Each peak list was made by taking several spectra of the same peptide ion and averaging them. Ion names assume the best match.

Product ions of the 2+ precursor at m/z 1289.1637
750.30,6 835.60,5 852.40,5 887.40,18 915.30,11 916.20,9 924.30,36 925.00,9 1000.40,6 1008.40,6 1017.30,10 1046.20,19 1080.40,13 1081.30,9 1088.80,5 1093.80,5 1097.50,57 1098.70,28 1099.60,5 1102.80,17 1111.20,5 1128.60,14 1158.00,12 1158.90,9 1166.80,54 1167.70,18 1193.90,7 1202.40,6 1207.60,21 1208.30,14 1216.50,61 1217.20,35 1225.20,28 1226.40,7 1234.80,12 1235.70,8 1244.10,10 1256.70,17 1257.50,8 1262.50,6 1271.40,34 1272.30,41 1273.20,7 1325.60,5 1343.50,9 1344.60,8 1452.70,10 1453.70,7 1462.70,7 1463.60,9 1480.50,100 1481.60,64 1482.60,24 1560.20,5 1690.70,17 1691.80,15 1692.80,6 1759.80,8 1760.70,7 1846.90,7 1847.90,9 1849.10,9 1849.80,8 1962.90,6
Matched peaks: 1097.50 [y10] | 1234.80 [y11] | 1846.90 [y16] | 924.30 [y16(2+)] | 1017.30 [y18(2+)] | 1128.60 [b10] | 1256.70 [b11] | 1343.50 [b12] | 1480.50 [b13] | 925.00 [b17(2+)] | 1962.90 [b18] | 1046.20 [b19(2+)] | 1166.80 [b21(2+)] | 1080.40 [y10-17] | 1325.60 [b12-18] | 1462.70 [b13-18] | 1463.60 [b13-17] | 1759.80 [b16-18] | 1452.70 [a13] | 887.40 [y8 or b8] | 1216.50 [b22(2+) or y11-18] | 1690.70 [b15 or y15] | 1081.30 [y10-17 M+1] | 1098.70 [y10 M+1] | 1235.70 [y11 M+1] | 1257.50 [b11 M+1] | 1344.60 [b12 M+1] | 1481.60 [b13 M+1] | 1847.90 [y16 M+1]
Interpretation: ALC[Carbamidomethyl]AEADRLQQSHPLSANQIQVK
Conf.: confident
Modifications: carbamidomethylation on C3
Formula: C108H181N35O36S
Calculated mass: 2576.3129 Da
Intensity explained: 60%
Protein match: Spectrin alpha chain, non-erythrocytic 1 (Sptan1, P16086)
Location: 313-335
Residues the ladder does not order: A1-E5, A6-D7, R8-Q10, P14-A17, I20-Q21, V22-K23

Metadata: The material is from Rattus norvegicus. Fragmentation = CID. Fragment masses are of low resolution, good to about 0.5 m/z.